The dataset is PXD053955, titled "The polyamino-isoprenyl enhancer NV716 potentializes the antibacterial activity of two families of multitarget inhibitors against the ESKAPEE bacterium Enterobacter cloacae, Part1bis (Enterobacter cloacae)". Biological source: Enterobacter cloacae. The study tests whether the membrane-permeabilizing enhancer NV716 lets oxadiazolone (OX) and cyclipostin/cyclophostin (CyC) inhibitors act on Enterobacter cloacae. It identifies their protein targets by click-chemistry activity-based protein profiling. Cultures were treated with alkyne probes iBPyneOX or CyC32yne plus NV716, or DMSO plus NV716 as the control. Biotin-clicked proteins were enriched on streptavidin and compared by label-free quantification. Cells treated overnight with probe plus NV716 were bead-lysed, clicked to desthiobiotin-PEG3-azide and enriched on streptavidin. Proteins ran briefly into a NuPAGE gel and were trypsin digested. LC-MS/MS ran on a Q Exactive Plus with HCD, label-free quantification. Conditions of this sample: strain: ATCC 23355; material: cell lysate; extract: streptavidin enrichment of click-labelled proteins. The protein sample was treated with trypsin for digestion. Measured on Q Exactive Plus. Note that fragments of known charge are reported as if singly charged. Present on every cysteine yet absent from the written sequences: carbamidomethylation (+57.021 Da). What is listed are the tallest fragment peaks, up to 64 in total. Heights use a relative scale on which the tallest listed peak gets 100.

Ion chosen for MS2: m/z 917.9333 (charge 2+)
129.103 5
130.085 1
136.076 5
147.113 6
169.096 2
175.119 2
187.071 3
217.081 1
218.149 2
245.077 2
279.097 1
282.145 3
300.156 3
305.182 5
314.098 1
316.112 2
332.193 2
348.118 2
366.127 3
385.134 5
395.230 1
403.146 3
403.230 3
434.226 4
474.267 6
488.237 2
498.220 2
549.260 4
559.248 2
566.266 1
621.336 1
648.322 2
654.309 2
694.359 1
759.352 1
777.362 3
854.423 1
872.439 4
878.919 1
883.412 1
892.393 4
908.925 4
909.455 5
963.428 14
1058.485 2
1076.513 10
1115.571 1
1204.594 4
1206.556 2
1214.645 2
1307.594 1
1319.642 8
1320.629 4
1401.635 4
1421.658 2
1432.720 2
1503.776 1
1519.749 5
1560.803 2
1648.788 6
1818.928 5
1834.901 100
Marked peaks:
963.428 y9
1076.513 y10
1319.642 y12
1648.788 y15
147.113 y1
1519.749 y14
129.103 y1-H2O
305.182 y3
385.134 b4-H2O
872.439 b8
1204.594 y11
1320.629 y12 isotope
1401.635 b13
908.925 parent-H2O++
434.226 y4
549.260 y5
892.393 y8
187.071 b2
300.156 int(LAD)
403.146 b4
777.362 y7
1058.485 b10
316.112 b3
1432.720 y13
498.220 b5-H2O
648.322 y6
218.149 y2
759.352 b7
130.085 y1-NH3
854.423 b8-H2O
Rank 1: ADESIDKLADEVDESAK
Confidence: 0.99
Mass error: +2.2 ppm
Explained intensity: 43%
Bonds covered: 15 of 16
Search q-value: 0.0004